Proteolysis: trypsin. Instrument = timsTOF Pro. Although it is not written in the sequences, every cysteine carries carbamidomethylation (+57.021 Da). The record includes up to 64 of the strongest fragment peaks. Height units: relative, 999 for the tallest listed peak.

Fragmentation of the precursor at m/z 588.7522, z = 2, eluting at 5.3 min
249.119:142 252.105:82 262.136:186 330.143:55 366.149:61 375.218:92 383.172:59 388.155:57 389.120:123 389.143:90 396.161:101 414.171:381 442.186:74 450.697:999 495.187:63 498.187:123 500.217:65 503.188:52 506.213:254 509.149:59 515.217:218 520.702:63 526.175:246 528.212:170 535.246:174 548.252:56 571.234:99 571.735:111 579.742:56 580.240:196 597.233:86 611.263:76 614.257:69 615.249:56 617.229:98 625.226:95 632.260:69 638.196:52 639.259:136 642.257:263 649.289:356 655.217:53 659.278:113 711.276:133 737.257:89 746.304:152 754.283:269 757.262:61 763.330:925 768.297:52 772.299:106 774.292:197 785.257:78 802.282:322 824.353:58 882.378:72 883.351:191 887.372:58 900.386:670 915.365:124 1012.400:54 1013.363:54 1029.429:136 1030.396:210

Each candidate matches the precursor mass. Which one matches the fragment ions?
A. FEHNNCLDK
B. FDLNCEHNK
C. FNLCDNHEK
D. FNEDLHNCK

The answer is A, FEHNNCLDK. Ion types: b and y; matched: 15 for A, 3 for B, 3 for C and 3 for D.

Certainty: confident, 99%
Assignments: a2 at 249.119 | internal HN at 252.105 | y2 at 262.136 | internal HNN at 366.149 | y3 at 375.218 | internal NNC at 389.120 | internal CLD at 389.143 | b3-H2O at 396.161 | b3 at 414.171 | y7-NH3++ at 442.186 | y7++ at 450.697 | internal EHNN at 495.187 | a4 at 500.217 | internal NCLD at 503.188 | y8-H2O++ at 506.213 | y8++ at 515.217 | internal HNNC at 526.175 | b4 at 528.212 | y4 at 535.246 | precursor-H2O++ at 579.742 | precursor-NH3++ at 580.240 | a5 at 614.257 | b5-NH3 at 625.226 | y5-NH3 at 632.260 | b5 at 642.257 | y5 at 649.289 | y6-NH3 at 746.304 | y6 at 763.330 | a6 at 774.292 | b6-NH3 at 785.257 | b6 at 802.282 | y7-H2O at 882.378 | a7 at 887.372 | y7 at 900.386 | b7 at 915.365 | b8-NH3 at 1013.363 | y8 at 1029.429 | b8 at 1030.396